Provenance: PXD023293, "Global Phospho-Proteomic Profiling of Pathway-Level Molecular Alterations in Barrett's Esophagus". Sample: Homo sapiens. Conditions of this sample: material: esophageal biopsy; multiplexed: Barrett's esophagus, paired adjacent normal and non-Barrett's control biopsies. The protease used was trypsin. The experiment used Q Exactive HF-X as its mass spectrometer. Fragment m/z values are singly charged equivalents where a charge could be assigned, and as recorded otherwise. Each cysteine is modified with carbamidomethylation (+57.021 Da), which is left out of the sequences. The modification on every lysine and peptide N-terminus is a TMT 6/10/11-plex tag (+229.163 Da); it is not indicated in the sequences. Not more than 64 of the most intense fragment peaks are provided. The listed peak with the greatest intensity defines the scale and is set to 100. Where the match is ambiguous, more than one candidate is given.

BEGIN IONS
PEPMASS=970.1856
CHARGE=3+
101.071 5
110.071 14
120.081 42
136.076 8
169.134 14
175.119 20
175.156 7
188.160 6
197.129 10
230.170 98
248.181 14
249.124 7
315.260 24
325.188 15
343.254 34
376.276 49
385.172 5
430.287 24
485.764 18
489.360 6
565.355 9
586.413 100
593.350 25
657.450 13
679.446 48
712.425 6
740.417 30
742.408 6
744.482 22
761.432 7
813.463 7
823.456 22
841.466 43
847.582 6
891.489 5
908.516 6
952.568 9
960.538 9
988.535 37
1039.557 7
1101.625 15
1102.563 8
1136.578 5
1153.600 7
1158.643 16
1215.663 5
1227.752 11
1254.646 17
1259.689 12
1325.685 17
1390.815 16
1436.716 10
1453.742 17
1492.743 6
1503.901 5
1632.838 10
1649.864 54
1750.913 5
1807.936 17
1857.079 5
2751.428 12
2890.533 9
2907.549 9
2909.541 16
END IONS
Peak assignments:
y1 175.12
y3 679.45
y5 908.52
y6 1039.56
y7 1153.60
y8 1254.65
y9 1325.69
y10 1453.74
y12 1649.86
y13 1750.91
y14 1807.94
b1 343.25
b2 430.29
b3 593.35
b4 740.42
b5 841.47
b6 988.54
b7 1101.63
b8 1158.64
b9 1259.69
y5-NH3 891.49
y7-NH3 1136.58
y10-NH3 1436.72
y12-NH3 1632.84
b5-H2O 823.46
a1 315.26
a3 565.36
a4 712.43
a6 960.54
internal PV-CO 169.13
internal PV 197.13
internal FT 249.12
internal PVQ 325.19
imm. Q 101.07
imm. F 120.08
imm. Y 136.08
intact tag 230.17
Possible sequences:
1. ISYFTFIGTPVQATNMNDFKR 99%
Elemental formula: C128[13C]8H208N30[15N]2O36S; Precursor error: -0.3 ppm; Backbone bonds with an ion: 17 of 20; Observed mass: 2907.535 Da; Order not shown by the fragments: P10-V11, N17-D18, F19-K20